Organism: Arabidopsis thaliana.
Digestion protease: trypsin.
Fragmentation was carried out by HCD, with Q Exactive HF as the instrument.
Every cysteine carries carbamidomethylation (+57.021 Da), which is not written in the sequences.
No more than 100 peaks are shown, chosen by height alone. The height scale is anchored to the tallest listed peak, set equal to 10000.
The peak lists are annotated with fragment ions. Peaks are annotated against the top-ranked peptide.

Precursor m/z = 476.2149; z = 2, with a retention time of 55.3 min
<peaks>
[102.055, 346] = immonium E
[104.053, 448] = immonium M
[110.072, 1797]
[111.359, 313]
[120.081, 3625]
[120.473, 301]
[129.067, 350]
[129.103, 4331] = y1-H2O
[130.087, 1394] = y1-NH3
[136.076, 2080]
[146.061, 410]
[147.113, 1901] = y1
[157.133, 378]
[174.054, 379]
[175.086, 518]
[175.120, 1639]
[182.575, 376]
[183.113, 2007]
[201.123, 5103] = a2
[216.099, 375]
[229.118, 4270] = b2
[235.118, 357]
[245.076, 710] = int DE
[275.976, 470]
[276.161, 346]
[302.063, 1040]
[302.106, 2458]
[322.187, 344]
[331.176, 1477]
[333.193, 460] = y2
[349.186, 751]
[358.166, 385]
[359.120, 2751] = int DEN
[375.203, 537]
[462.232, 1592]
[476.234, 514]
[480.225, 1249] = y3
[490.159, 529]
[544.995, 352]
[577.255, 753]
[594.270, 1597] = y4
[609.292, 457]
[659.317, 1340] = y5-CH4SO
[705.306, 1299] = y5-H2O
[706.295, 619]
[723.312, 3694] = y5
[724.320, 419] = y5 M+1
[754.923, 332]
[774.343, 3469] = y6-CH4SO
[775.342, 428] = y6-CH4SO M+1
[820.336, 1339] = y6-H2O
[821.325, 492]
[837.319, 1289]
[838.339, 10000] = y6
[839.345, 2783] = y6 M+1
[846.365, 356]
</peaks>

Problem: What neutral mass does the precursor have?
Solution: Using (m/z − 1.00728) × 2, the mass is 950.415 Da.

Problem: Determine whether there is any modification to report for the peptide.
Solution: Yes. Reportable: oxidation on M5.

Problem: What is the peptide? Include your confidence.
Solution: IDENM(+15.99)WK
Conf.: 99%
Close rivals: n/a